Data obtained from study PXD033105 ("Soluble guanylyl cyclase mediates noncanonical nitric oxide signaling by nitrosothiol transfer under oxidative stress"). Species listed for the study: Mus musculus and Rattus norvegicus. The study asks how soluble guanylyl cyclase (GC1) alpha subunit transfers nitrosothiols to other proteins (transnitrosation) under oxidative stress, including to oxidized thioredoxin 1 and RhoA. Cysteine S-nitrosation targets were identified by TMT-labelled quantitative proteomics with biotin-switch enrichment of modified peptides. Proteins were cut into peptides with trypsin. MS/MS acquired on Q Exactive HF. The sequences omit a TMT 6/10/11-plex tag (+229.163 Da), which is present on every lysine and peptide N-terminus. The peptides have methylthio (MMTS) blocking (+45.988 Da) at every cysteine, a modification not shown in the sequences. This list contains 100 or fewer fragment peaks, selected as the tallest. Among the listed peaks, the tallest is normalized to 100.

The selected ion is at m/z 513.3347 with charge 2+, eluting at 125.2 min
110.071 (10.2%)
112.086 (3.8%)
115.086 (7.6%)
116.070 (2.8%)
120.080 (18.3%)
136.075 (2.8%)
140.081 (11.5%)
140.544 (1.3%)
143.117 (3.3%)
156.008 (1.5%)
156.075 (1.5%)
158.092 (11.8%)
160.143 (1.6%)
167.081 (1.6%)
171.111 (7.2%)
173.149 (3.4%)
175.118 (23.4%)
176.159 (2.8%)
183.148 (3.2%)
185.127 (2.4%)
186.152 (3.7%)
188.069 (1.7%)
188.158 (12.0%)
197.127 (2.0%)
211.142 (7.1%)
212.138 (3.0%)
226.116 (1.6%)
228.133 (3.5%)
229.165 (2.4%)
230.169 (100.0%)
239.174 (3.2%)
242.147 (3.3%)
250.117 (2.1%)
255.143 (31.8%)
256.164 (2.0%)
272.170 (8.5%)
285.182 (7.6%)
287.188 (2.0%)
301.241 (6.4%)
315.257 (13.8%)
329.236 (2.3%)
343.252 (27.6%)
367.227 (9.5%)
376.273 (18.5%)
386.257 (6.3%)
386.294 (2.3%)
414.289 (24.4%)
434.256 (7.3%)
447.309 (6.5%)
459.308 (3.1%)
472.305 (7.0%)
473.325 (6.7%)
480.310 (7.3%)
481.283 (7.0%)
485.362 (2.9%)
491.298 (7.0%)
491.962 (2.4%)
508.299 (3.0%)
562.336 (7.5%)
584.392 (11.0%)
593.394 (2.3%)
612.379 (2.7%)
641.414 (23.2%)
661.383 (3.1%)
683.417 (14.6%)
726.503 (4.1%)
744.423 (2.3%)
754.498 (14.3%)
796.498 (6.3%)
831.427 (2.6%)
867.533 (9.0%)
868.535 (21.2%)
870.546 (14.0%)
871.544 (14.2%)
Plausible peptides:
* LAVAGLPR, probability 98%
Modifications: only the fixed ones
Molecular formula: C44[13C]4H85N12[15N]O11
Calculated mass: 1024.6596 Da
Explained intensity: 51%
Backbone bonds with an ion: 6 of 7
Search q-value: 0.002
Protein's organism: Rattus norvegicus
Neutral mass: 1024.655 Da
Order not fixed by the main ion series: V3-A4
Marked peaks:
m/z 112.086: Imm-R-NH3
m/z 158.092: y1-NH3
m/z 175.118: y1
m/z 228.133: internal-VAG
m/z 230.169: tag ion
m/z 242.147: internal-AVA
m/z 255.143: y2-NH3
m/z 272.170: y2
m/z 315.257: a1
m/z 343.252: b1
m/z 386.294: a2
m/z 414.289: b2
m/z 485.362: a3
m/z 584.392: b4
m/z 612.379: y6
m/z 641.414: b5
m/z 683.417: y7
m/z 726.503: a6
m/z 754.498: b6